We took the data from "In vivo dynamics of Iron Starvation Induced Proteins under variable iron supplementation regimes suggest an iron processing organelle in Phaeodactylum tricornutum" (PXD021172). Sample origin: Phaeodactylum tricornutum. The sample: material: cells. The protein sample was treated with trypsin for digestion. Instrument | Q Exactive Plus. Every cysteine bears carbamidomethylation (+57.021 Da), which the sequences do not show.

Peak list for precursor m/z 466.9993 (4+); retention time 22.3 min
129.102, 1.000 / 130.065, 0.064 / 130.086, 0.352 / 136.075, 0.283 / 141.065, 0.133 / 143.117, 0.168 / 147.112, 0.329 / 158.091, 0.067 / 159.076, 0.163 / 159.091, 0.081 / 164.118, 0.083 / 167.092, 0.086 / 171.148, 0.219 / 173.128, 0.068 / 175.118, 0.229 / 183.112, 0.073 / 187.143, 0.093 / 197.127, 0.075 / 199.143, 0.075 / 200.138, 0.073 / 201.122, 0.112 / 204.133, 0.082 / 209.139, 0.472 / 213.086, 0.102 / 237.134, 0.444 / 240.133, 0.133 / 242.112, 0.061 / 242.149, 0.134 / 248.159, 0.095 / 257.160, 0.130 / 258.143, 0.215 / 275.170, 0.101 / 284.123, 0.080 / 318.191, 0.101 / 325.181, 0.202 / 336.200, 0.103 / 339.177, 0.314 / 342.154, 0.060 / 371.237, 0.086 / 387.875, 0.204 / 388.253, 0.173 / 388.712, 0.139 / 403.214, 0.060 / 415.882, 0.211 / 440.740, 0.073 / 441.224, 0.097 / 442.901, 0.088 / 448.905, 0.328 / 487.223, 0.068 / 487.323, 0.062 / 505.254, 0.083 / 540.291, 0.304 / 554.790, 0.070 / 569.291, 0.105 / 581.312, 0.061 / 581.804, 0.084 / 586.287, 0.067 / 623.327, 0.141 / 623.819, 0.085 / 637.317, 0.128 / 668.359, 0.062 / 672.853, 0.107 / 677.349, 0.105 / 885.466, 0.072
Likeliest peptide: unidentified
Precursor neutral mass: 1863.968 Da